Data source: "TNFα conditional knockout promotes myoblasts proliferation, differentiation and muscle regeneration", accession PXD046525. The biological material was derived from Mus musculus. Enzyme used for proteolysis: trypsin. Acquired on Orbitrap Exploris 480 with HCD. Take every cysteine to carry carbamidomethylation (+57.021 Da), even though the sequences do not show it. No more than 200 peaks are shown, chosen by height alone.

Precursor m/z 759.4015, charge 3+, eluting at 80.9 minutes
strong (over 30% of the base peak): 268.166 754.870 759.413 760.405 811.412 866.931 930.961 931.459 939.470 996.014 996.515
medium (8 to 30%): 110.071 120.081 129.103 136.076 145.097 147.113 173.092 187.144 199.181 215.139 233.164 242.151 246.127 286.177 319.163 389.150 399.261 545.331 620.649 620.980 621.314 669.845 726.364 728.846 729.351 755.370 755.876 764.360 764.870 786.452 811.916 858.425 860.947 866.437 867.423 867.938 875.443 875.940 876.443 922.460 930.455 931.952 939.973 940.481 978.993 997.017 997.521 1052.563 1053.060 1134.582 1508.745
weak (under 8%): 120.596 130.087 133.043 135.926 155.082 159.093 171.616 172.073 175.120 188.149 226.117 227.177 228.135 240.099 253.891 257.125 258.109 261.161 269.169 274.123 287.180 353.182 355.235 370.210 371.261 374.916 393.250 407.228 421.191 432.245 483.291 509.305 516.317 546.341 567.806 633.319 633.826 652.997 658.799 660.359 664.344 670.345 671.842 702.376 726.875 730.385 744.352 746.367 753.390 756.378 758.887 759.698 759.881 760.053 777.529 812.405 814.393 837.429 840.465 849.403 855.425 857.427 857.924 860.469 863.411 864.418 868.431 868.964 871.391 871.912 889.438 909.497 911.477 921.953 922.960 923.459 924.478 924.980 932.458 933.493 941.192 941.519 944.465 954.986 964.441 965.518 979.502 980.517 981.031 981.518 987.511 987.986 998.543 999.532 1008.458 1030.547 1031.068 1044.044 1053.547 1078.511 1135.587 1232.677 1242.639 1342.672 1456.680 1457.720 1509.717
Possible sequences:
  ATILQQLGWMHHTVDLLGDK, 99%
Modifications: none | Theoretical neutral mass: 2275.1783 Da | Matched intensity: 55% | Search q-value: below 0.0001 | Stretches of unproven order: A1-T2, T13-V14, G18-D19
Fragment ions: 996.01 [y17^2] | 268.17 [b3-H2O] | 930.96 [y16-NH3^2] | 996.52 [y17^2 iso1] | 931.46 [y16-NH3^2 iso1] | 754.87 [y13^2] | 866.93 [y15-NH3^2] | 939.47 [y16^2] | 811.41 [y14^2] | 875.44 [y15^2] | 755.37 [y13^2 iso1] | 811.92 [y14^2 iso1] | 997.52 [y17^2 iso3] | 875.94 [y15^2 iso1] | 939.97 [y16^2 iso1] | 187.14 [int(TI-CO)] | 173.09 [b2] | 997.02 [y17^2 iso2] | 931.95 [y16-NH3^2 iso2] | 1053.06 [y18^2 iso1] | 242.15 [int(LQ)] | 1052.56 [y18^2] | 545.33 [y5] | 940.48 [y16^2 iso2] | 286.18 [b3] | 319.16 [y3] | 129.10 [y1-H2O] | 858.43 [b15-H2O^2 iso2] | 876.44 [y15^2 iso2] | 866.44 [b15^2] | 755.88 [y13^2 iso2] | 215.14 [int(TI)] | 726.36 [y12^2] | 145.10 [a2] | 147.11 [y1] | 399.26 [b4] | 1508.75 [y13] | 110.07 [Imm-H] | 1134.58 [y10] | 199.18 [int(IL-CO)] | 633.32 [y11^2] | 432.25 [y4] | 860.47 [y8] | 269.17 [b3-H2O iso1] | 130.09 [y1-NH3] | 857.43 [b15-H2O^2] | 857.92 [b15-H2O^2 iso1] | 1044.04 [y18-NH3^2] | 257.13 [int(QQ)] | 370.21 [int(LQQ)] | 664.34 [y17^3] | 1135.59 [y10 iso1] | 155.08 [b2-H2O] | 932.46 [y16-NH3^2 iso3] | 756.38 [y13^2 iso3] | 227.18 [int(IL)] | 355.24 [int(ILQ)] | 633.83 [y11^2 iso1] | 509.31 [b5-H2O] | 660.36 [y6] | 159.09 [Imm-W] | 483.29 [int(ILQQ)] | 287.18 [b3 iso1] | 188.15 [int(TI-CO) iso1]